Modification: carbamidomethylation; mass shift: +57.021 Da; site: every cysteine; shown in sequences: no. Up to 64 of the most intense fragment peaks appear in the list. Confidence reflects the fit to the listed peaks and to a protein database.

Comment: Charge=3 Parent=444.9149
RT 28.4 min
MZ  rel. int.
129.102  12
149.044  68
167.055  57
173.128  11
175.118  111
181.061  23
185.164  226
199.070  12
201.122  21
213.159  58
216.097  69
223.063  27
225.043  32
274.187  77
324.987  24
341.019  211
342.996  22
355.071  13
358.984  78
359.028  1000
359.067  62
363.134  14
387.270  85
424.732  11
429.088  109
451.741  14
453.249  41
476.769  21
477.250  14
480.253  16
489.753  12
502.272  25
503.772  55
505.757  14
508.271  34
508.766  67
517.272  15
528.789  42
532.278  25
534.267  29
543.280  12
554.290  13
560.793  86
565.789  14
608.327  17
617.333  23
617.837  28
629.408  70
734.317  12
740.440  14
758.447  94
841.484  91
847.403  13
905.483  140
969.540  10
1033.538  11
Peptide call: VLSQM(+15.99)EK(+114.04)IVR (0.99)
Modifications: oxidation on M5 and a diglycine remnant of ubiquitin on K7
Formula: C56H101N17O18S
Calculated monoisotopic mass: 1331.7231 Da
Backbone bonds with an ion: 9 of 9
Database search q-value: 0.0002
From protein: Aspartate aminotransferase, cytoplasmic (Got1, P05201)
Protein's organism: Mus musculus
Neutral mass: 1331.723 Da
Order taken from the database: none
Peak identities:
a2 185.164
y6 905.483
y1 175.118
y5 758.447
y6-CH4SO 841.484
y8^2 560.793
y3 387.270
y2 274.187
y4 629.408
y7-NH3^2 508.766
b2 213.159
y8-CH4SO^2 528.789
y6^2 453.249
y7-H2O^2 508.271
y9^2 M+1 617.837
y9^2 617.333
y9-H2O^2 608.327
y7^2 517.272
int(SQM(+15.99)) 363.134
y5-H2O 740.440
y7 1033.538
y7-CH4SO 969.540

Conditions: The sample originates from Mus musculus. Sample conditions: material: tibialis anterior muscle (pooled); extract: diGly (K-ε-GG) ubiquitin remnant peptide enrichment. Proteolytic enzyme: trypsin. Recorded with HCD fragmentation (instrument: Orbitrap Fusion Lumos).